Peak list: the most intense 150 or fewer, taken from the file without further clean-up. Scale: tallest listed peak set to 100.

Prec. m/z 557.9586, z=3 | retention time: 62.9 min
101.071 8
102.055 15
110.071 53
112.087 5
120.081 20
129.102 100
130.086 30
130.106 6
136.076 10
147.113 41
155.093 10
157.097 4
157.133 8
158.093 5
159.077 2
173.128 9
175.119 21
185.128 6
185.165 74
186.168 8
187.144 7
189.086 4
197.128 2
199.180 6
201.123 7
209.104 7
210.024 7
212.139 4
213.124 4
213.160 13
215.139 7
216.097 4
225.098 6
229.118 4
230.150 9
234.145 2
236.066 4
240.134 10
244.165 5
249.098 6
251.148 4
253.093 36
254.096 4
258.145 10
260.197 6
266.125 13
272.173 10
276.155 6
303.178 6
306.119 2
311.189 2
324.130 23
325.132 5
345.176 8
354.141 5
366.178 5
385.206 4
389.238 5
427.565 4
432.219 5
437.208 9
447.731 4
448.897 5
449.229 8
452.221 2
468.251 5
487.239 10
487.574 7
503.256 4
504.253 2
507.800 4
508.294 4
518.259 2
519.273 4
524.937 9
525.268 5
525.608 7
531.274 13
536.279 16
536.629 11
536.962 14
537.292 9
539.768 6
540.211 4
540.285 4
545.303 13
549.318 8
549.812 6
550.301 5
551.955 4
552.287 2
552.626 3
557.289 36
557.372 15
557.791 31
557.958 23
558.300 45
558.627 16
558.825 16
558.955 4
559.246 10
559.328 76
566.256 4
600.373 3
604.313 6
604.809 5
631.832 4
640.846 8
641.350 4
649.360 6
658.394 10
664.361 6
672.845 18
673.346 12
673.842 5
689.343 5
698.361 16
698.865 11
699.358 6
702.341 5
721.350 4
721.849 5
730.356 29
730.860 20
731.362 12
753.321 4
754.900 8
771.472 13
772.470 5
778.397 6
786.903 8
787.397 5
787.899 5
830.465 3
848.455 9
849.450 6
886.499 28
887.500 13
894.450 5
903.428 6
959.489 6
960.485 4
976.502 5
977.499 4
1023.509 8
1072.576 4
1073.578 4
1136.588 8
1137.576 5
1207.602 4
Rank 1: VIDHAIETEKM[Oxidation]IEK 0.99
PTMs: oxidation on M11
Calculated monoisotopic mass: 1670.8549 Da
Protein match: Spectrin beta chain, erythrocytic (SPTB, P11277)
Order taken from the database: T8-E9
Matched peaks: 147.113 = y1, 276.155 = y2, 389.238 = y3, 664.361 = y5, 894.450 = y7, 447.731 = y7²⁺, 1023.509 = y8, 1207.602 = y10, 604.313 = y10²⁺, 672.845 = y11²⁺, 448.897 = y11³⁺, 730.356 = y12²⁺, 487.239 = y12³⁺, 786.903 = y13²⁺, 524.937 = y13³⁺, 213.160 = b2, 536.279 = b5, 649.360 = b6, 778.397 = b7, 1136.588 = b10, 129.102 = y1-H2O, 130.086 = y1-NH3, 258.145 = y2-H2O, 600.373 = y5-CH4SO, 503.256 = y8-H2O²⁺, 1072.576 = y9-CH4SO, 640.846 = y11-CH4SO²⁺, 721.350 = y12-H2O²⁺, 721.849 = y12-NH3²⁺, 754.900 = y13-CH4SO²⁺, 518.259 = b5-H2O, 185.165 = a2, 551.955 = p-H2O³⁺, 557.958 = p³⁺, 324.130 = internal DHA, 366.178 = internal IDH, 102.055 = imm(E), 110.071 = imm(H), 130.106 = y1-H2O isotope, 186.168 = a2 isotope, 325.132 = internal DHA isotope, 449.229 = y11³⁺ isotope, 487.574 = y12³⁺ isotope, 525.268 = y13³⁺ isotope, 552.287 = p-H2O³⁺ isotope, 552.626 = p-H2O³⁺ 2nd isotope, 604.809 = y10²⁺ isotope, 641.350 = y11-CH4SO²⁺ isotope, 673.346 = y11²⁺ isotope, 673.842 = y11²⁺ 2nd isotope, 730.860 = y12²⁺ isotope, 731.362 = y12²⁺ 2nd isotope, 1073.578 = y9-CH4SO isotope

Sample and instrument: The sample was obtained from Homo sapiens. The protease here was trypsin. Fragmentation was done with HCD.